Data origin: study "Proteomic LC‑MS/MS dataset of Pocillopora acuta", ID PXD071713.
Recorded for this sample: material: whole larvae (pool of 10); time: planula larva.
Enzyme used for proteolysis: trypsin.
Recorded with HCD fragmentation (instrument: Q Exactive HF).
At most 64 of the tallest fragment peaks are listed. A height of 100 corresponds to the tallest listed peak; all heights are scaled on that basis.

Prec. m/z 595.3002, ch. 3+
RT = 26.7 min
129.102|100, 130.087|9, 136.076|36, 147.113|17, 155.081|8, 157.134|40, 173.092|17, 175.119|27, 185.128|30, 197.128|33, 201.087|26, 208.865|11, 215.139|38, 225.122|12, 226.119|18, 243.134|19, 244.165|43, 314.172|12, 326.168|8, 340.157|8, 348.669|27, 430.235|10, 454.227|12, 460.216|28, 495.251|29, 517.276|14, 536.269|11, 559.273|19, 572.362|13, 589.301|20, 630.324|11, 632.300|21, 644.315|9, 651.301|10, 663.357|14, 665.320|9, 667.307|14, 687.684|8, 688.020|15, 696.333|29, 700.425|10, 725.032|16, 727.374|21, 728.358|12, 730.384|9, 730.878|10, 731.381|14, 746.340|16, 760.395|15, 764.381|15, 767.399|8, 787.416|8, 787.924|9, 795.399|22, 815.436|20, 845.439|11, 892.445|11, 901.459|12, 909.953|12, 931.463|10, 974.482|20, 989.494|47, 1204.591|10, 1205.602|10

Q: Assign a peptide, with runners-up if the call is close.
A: KSDDIHVPQLDYEPK - 99%

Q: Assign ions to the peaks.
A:
129.102  y1-H2O
130.087  y1-NH3
136.076  Imm-Y
147.113  y1
244.165  y2
340.157  b6-NH3++
348.669  b6++
454.227  internal PQLD
495.251  y8++
536.269  y4
559.273  b5
589.301  precursor-H2O+++
651.301  y5
696.333  b6
727.374  y12++
746.340  internal PQLDYE
764.381  y6
767.399  a7
795.399  b7
892.445  b8
989.494  y8
Probable second peptide in the scan: LAELEEDLKQTQDVKDNVER, charge 4, m/z 593.80; its peaks: y1 175.119, b2 185.128, b3 314.172, y4 517.276, y5 632.300, y6 760.395